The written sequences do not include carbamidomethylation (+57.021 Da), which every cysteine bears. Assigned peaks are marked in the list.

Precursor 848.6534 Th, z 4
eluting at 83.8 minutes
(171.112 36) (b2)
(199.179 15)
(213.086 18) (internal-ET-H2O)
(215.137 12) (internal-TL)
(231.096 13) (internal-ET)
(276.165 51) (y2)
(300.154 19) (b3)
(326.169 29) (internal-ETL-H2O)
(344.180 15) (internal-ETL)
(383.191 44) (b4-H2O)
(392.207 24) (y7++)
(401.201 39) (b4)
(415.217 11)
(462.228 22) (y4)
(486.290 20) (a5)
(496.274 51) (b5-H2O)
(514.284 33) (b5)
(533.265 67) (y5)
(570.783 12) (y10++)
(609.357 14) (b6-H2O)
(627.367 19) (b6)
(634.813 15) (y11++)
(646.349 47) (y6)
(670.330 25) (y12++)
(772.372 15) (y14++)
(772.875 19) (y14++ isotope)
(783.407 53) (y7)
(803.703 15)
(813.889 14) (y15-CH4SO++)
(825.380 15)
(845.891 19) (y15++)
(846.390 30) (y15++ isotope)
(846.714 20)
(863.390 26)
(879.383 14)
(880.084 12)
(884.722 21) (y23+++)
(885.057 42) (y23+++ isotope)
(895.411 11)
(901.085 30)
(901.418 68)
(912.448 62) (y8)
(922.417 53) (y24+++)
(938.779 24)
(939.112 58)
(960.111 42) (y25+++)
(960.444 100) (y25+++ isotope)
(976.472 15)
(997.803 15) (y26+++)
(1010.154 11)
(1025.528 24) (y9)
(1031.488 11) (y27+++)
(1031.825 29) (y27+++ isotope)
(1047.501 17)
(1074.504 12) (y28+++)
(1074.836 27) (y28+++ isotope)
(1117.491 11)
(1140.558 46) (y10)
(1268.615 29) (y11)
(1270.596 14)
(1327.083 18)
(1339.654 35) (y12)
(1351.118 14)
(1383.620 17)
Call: AVETLILDEADRM(+15.99)LDM(+15.99)GFAQDIEHIAGETR
Match confidence: 0.99
Mods: oxidation on M13 and oxidation on M16; Molecular formula: C143H231N39O52S2; Mass error: -6.7 ppm; Share of listed intensity explained: 75%; Backbone bonds with an ion: 18 of 29; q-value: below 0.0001; Neutral mass: 3390.584 Da

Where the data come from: Proteolysis: trypsin. Instrument and fragmentation method: Orbitrap Fusion Lumos, HCD.